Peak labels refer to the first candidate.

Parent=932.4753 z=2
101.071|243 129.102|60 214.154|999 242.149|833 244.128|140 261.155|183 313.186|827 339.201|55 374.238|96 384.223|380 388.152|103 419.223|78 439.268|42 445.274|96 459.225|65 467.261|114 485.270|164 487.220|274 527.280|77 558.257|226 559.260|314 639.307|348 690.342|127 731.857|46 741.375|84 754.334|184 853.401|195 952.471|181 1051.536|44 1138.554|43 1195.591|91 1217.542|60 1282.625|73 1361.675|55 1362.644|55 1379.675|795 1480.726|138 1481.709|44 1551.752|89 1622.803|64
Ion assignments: {"419.22": "y_4", "639.31": "y_6", "754.33": "y_7", "853.40": "y_8", "952.47": "y_9", "1051.54": "y_10", "1195.59": "y_12", "1282.63": "y_13", "1379.68": "y_14", "690.34": "y_14^2", "1480.73": "y_15", "1551.75": "y_16", "1622.80": "y_17", "242.15": "b_2", "313.19": "b_3", "384.22": "b_4", "485.27": "b_5", "129.10": "y_1-18", "1361.68": "y_14-18", "1362.64": "y_14-17", "731.86": "y_15-18^2", "467.26": "b_5-18", "101.07": "a_1", "214.15": "a_2", "244.13": "int. AAT", "527.28": "int. PSGSVV"}
ID: (cam)-ALAATPSGSVVVDGYNASK
How sure: 0.70
Measured neutral mass: 1862.936 Da

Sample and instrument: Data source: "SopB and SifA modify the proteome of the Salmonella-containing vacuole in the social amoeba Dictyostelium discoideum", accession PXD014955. Species listed for the study: Dictyostelium discoideum and Salmonella enterica subsp. enterica serovar Typhimurium str. 14028S. Sample conditions: fraction: gel slice 6. Proteins were proteolysed with trypsin. MS/MS on Q Exactive, fragmentation by HCD.